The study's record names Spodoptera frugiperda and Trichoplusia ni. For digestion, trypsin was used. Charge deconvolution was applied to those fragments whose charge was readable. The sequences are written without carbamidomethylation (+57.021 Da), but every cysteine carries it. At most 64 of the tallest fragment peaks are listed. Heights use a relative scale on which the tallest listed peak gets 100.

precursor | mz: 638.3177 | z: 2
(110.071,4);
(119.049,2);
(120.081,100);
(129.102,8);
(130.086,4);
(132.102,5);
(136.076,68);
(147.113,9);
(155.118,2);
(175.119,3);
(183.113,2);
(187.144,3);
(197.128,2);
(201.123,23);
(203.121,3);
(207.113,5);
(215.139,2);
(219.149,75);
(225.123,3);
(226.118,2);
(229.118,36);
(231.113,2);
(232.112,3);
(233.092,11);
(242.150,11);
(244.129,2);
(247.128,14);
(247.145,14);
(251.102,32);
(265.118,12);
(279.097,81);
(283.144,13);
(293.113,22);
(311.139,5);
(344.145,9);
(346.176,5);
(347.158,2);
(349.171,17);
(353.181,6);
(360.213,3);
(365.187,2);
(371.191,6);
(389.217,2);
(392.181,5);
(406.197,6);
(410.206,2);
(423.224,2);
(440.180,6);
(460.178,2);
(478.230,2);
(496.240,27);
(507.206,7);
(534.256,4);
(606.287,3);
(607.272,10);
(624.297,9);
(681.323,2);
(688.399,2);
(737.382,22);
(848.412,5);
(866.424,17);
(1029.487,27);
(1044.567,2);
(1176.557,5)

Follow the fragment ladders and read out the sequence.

A precursor at m/z 638.3177 with charge 2+ means a neutral mass of 1274.621 Da.

y series, C-terminal end first, starting from the mass of water plus a proton (19.018):
y1 147.113: +128.095 = K
y3 349.171: +202.058 = a gap consistent with A + M, or D + S
y4 496.240: +147.069 = F
y5 624.297: +128.057 = Q
y6 737.382: +113.085 = L/I
y7 866.424: +129.042 = E
y8 1029.487: +163.063 = Y
y9 1176.557: +147.070 = F
Interval from the last y ion to the full peptide (MH+): 99.07 = V

b series, N-terminal residue first, counted from a proton (1.007):
b2 247.145: +246.138 = a gap consistent with F + V
b3 410.206: +163.061 = Y

Putting the steps together: VFYELQF[gap 202.058]K. This is not a full sequence. Leu and Ile weigh the same, so both are written L.

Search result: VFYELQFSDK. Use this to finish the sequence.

- SD: calculated 202.059, observed 202.058
Its calculated mass is 1274.618 Da, and the precursor gives 1274.621.

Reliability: very high, 99%
Peak identities:
* 120.081 = F immonium
* 129.102 = y1-H2O
* 130.086 = y1-NH3
* 136.076 = Y immonium
* 147.113 = y1
* 219.149 = a2
* 242.150 = int. LQ
* 244.129 = y2-H2O
* 247.145 = b2
* 265.118 = int. YE-CO
* 283.144 = int. FY-CO
* 293.113 = int. YE
* 311.139 = int. FY
* 349.171 = y3
* 353.181 = int. ELQ-H2O
* 371.191 = int. ELQ
* 389.217 = int. LQF
* 406.197 = int. YEL
* 410.206 = b3
* 440.180 = int. FYE
* 478.230 = y4-H2O
* 496.240 = y4
* 534.256 = int. YELQ
* 606.287 = y5-H2O
* 607.272 = y5-NH3
* 624.297 = y5
* 737.382 = y6
* 848.412 = y7-H2O
* 866.424 = y7
* 1029.487 = y8
* 1176.557 = y9